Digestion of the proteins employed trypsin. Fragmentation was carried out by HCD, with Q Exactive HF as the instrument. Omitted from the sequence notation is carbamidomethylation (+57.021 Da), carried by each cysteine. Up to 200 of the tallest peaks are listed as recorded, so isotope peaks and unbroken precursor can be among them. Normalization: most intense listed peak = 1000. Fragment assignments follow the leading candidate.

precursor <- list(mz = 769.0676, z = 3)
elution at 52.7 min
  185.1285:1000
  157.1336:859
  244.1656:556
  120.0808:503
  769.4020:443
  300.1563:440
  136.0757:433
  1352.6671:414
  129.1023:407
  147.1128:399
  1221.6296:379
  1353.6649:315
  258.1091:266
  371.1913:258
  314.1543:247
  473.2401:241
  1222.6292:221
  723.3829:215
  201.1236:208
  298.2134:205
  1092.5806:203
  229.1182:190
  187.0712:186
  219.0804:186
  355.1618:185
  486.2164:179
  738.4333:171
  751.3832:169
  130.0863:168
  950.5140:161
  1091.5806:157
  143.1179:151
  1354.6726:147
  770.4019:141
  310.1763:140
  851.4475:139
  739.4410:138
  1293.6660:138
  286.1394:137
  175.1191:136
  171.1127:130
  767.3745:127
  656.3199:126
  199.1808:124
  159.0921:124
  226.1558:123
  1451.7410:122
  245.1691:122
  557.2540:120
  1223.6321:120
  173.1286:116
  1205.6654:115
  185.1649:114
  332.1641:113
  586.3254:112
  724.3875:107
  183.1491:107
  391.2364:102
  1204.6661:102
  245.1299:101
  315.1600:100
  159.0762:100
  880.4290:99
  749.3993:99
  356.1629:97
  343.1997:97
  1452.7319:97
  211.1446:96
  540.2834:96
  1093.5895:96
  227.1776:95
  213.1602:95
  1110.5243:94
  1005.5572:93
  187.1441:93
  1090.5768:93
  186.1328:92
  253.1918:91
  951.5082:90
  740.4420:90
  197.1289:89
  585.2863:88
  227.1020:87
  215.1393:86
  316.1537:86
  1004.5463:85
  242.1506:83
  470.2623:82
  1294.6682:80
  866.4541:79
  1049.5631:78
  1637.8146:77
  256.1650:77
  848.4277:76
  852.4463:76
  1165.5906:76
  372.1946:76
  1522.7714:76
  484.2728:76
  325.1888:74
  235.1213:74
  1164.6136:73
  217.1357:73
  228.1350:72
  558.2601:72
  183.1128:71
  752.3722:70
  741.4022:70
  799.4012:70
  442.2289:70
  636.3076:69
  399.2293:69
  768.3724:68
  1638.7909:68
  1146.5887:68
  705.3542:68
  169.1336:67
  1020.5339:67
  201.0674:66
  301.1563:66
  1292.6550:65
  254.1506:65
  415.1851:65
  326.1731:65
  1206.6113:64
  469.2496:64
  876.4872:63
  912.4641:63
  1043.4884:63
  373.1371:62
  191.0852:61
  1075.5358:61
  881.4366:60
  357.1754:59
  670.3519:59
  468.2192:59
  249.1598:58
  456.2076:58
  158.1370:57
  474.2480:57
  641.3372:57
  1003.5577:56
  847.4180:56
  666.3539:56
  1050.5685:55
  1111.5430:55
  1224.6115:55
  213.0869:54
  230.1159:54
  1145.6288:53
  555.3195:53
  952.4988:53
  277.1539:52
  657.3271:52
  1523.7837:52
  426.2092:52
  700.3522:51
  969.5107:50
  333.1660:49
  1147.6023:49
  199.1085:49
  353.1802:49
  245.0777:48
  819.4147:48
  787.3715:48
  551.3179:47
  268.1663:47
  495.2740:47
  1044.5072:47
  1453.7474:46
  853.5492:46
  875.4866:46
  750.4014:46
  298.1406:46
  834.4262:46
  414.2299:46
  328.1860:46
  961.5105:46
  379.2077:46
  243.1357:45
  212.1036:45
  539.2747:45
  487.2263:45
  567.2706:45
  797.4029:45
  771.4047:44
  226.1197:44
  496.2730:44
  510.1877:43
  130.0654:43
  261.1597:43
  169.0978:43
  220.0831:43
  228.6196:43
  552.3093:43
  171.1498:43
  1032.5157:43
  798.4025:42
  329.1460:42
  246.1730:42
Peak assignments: 147.1128 y1; 310.1763 y2; 473.2401 y3; 586.3254 y4; 723.3829 y5; 851.4475 y6; 950.5140 y7; 1164.6136 y9; 1221.6296 y10; 1352.6671 y11; 1451.7410 y12; 1522.7714 y13; 1637.8146 y14; 819.4147 y14^2+; 185.1285 b2; 298.2134 b3; 484.2728 b5; 555.3195 b6; 129.1023 y1-18; 130.0863 y1-17; 456.2076 y3-17; 834.4262 y6-17; 1146.5887 y9-18; 157.1336 a2; 256.1650 internal AIA; 258.1091 internal ADA; 286.1394 internal DAV; 300.1563 internal IAD; 371.1913 internal AIAD; 379.2077 internal QHI; 415.1851 internal DALD; 442.2289 internal DVVQ; 136.0757 imm(Y); 158.1370 a2 isotope; 186.1328 b2 isotope; 301.1563 internal IAD isotope; 372.1946 internal AIAD isotope; 474.2480 y3 isotope; 724.3875 y5 isotope; 852.4463 y6 isotope; 1222.6292 y10 isotope; 1223.6321 y10 2nd isotope; 1353.6649 y11 isotope; 1354.6726 y11 2nd isotope; 1452.7319 y12 isotope; 1453.7474 y12 2nd isotope; 1523.7837 y13 isotope
Interpretation: LAIADALDAVMGDVVQHIYYK
Probability: 0.99
PTMs: none; Intensity explained: 39%; Bond coverage: 17 of 20; Neutral mass: 2304.181 Da; Order not shown by the fragments: L1-A2, A4-D5, D13-V14